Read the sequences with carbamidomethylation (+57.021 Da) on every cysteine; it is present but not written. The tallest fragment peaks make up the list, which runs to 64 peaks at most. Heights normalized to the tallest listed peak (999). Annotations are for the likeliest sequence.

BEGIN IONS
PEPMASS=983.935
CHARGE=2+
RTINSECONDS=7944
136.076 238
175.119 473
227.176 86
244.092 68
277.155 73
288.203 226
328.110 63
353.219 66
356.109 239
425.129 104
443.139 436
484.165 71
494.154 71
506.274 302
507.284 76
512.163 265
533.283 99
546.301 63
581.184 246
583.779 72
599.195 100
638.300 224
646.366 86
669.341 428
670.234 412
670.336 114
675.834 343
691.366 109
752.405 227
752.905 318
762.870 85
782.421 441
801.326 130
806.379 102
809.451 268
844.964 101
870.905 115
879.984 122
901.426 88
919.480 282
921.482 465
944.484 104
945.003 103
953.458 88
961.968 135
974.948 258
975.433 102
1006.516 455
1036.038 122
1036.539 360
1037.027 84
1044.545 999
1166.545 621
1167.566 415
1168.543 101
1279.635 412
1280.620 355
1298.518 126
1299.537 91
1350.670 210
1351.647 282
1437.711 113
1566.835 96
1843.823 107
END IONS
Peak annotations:
y1 +R	175.12
y2 +I	288.20
y4 +SM	506.27
y5 +Y	669.34
y6 +L	782.42
y7 +H	919.48
y8 +S	1006.52
y9 +C	1166.55
y9^2+	583.78
y10 +L	1279.64
y11 +A	1350.67
y11^2+	675.83
y12 +S	1437.71
y13^2+ +S	762.87
y14^2+ +S	806.38
y15^2+ +E	870.91
b3 +(pyro)-QDE	356.11
b4 +S	443.14
b8	801.33
b12	1298.52
b4-18	425.13
b5-18	512.16
b6-18	599.20
b7-18	670.23
a3	328.11
precursor-17^2+	975.43
int(LY)	277.16
imm Y	136.08
Putative peptide: (pyro)-QDESSSALCSHLYSMIR
Estimated probability: 99%
Modified residues: cyclisation to pyroglutamate on the N-terminus
Elemental formula: C81H127N23O30S2
Explained intensity: 51%
Source protein: Nipped-B-like protein (NIPBL, Q6KC79)
Measured neutral mass: 1965.855 Da

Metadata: The analysed material came from Homo sapiens. Experimental condition: strain: LoVo. Digestion: trypsin. Fragmentation: HCD.